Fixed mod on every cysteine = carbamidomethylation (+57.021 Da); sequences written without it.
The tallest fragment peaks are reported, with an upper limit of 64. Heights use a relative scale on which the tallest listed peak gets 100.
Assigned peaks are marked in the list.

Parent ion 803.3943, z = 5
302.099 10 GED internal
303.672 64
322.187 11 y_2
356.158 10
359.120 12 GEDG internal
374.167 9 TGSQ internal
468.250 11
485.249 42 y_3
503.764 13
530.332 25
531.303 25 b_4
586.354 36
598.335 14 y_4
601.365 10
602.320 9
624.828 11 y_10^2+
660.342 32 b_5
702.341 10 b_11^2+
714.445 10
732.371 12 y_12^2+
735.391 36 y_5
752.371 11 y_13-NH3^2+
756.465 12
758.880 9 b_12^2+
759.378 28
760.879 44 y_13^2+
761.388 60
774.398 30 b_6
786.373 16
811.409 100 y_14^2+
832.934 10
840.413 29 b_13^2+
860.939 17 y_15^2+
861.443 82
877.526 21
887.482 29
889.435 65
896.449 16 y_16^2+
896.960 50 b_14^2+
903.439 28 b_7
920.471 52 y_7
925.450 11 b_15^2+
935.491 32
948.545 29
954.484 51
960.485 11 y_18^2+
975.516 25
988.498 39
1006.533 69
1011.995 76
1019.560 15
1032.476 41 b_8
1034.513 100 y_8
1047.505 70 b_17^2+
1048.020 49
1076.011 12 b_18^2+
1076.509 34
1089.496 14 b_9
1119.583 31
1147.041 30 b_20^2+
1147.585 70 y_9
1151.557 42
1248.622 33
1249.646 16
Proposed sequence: NRFIENEEGKWLYLGEDGAAVTGSQTINGQHLYFR, probability 99%
Elemental formula: C179H266N50O56
Intensity explained: 48%
Bonds covered: 26 of 34
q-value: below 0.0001
Neutral mass: 4011.935 Da

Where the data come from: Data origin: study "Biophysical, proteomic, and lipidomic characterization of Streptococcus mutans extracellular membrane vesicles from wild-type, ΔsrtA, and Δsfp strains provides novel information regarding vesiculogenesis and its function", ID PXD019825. This sample is of Streptococcus mutans serotype C origin. Sample details: material: cytoplasmic membrane; medium: Terleckyj defined medium; genotype: wild type. Proteolysis: trypsin. The data come from Q Exactive HF.